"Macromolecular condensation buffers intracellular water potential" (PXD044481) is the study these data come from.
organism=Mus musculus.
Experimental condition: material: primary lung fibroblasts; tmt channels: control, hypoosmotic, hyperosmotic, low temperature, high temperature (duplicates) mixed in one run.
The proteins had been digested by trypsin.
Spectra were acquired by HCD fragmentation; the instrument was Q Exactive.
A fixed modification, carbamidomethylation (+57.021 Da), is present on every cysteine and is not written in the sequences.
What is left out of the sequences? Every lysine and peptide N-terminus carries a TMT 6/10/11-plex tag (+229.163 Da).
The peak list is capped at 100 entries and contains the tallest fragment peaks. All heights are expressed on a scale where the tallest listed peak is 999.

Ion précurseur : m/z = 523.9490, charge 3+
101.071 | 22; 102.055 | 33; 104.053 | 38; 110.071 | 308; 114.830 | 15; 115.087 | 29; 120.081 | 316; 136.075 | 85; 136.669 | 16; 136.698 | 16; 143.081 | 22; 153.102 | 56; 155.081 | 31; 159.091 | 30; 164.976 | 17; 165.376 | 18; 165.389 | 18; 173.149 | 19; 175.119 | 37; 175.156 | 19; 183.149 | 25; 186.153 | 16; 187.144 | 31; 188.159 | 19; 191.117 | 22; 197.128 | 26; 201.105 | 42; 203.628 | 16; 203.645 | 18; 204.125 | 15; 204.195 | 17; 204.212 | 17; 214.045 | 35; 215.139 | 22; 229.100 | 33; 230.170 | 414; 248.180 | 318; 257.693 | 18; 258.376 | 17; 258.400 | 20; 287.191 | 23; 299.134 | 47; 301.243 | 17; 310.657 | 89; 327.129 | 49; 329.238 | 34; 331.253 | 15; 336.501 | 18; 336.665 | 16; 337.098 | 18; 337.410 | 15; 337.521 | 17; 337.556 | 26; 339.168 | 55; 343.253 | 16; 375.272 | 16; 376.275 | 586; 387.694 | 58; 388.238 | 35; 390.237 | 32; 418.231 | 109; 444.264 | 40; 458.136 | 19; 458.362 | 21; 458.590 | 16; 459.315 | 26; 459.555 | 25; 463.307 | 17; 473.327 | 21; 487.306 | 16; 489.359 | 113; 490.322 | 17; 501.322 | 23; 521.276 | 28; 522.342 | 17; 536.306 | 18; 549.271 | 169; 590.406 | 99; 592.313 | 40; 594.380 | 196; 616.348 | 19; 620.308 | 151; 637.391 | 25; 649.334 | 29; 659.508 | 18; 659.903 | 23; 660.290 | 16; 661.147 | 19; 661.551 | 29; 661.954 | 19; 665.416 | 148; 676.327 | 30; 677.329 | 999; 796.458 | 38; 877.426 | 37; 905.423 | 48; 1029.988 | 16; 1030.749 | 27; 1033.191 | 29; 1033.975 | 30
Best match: GMMAGPMAAFK (confident, 99%)
Theoretical neutral mass: 1568.8283 Da; Precursor error: -2.0 ppm; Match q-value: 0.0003; Protein: Cytokine-like nuclear factor N-PAC (Glyr1, Q922P9); Protein's organism: Mus musculus; Stretches of unproven order: A9-F10
Peak labels: 104.05 -> imm. M | 115.09 -> AA-CO internal | 120.08 -> imm. F | 143.08 -> AA internal | 155.08 -> GP internal | 201.11 -> PM-CO internal | 229.10 -> PM internal | 230.17 -> whole tag | 287.19 -> b(1) | 376.28 -> y(1) | 390.24 -> a(2) | 418.23 -> b(2) | 521.28 -> a(3) | 549.27 -> b(3) | 592.31 -> a(4) | 594.38 -> y(3) | 620.31 -> b(4) | 649.33 -> a(5) | 665.42 -> y(4) | 677.33 -> b(5) | 796.46 -> y(5) | 877.43 -> a(7) | 905.42 -> b(7)